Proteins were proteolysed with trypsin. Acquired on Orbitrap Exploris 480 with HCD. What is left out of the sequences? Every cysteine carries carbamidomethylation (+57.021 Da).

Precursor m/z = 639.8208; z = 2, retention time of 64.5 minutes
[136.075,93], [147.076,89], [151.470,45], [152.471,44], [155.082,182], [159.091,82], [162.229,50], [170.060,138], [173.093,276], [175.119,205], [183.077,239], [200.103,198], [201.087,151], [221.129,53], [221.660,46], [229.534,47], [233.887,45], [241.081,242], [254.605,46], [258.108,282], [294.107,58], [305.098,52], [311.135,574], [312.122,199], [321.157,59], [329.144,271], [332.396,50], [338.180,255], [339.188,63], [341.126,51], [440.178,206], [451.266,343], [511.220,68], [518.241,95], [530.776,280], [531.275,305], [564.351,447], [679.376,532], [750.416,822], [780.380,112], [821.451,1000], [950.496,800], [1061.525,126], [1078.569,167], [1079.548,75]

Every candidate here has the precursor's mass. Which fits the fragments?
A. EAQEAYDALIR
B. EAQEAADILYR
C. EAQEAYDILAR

B: EAQEAADILYR. b and y ions matched in the spectrum: 7 for A, 11 for B and 7 for C.

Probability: 99%
Peaks accounted for:
mz,ion
136.075,immonium Y
173.093,a2
175.119,y1
183.077,b2-H2O
200.103,internal AQ
201.087,b2
258.108,internal QE
311.135,b3-H2O
312.122,b3-NH3
321.157,y2-NH3
329.144,b3
338.180,y2
440.178,b4-H2O
451.266,y3
511.220,b5-H2O
530.776,y9-H2O++
531.275,y9-NH3++
564.351,y4
679.376,y5
750.416,y6
821.451,y7
950.496,y8
1061.525,y9-NH3
1078.569,y9